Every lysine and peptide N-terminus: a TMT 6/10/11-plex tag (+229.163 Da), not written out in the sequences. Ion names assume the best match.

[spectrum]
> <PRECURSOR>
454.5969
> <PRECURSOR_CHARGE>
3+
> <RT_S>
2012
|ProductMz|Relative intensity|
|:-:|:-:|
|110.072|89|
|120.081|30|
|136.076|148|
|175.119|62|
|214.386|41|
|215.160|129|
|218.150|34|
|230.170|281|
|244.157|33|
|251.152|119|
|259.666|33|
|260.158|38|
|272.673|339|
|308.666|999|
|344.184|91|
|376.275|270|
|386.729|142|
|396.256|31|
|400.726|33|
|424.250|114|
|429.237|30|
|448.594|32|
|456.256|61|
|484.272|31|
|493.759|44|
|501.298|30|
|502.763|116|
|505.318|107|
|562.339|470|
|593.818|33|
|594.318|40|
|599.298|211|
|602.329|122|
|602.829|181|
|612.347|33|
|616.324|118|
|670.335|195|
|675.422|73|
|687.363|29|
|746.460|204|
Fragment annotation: tag ion at 230.170; y2-H2O 2+ at 244.157; b2 2+ at 251.152; b3 2+ at 308.666; b4 2+ at 344.184; y1 at 376.275; b5 2+ at 400.726; b6 2+ at 429.237; p-H2O 3+ at 448.594; b2-NH3 at 484.272; b7 2+ at 493.759; b2 at 501.298; y2 at 505.318; y3 at 562.339; b3-NH3 at 599.298; b3 at 616.324; b4-NH3 at 670.335; y4 at 675.422; b4 at 687.363; y5 at 746.460
Matches: {"RDDALGEK": "99%"}
Mods: only the fixed ones
Molecular formula: C52[13C]8H102N14[15N]2O19
Precursor mass error: -2.0 ppm
Intensity explained: 65%
Cleavages seen: 6 of 7
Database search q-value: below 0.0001
Protein: Synemin (SYNM, A0A9L0S1K2)
Location: 879-886
Protein's organism: Equus caballus
Measured neutral mass: 1360.769 Da
Residues the ladder does not order: R1-D2

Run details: Material from Equus caballus was analysed. Sample details: strain: Warmblood; material: gluteus medius muscle; mixed groups: myofibrillar myopathy and control horses in one TMT10 set; extract: RIPA buffer protein extract, tryptic peptides. Digested with trypsin. For these measurements the instrument was Q Exactive HF.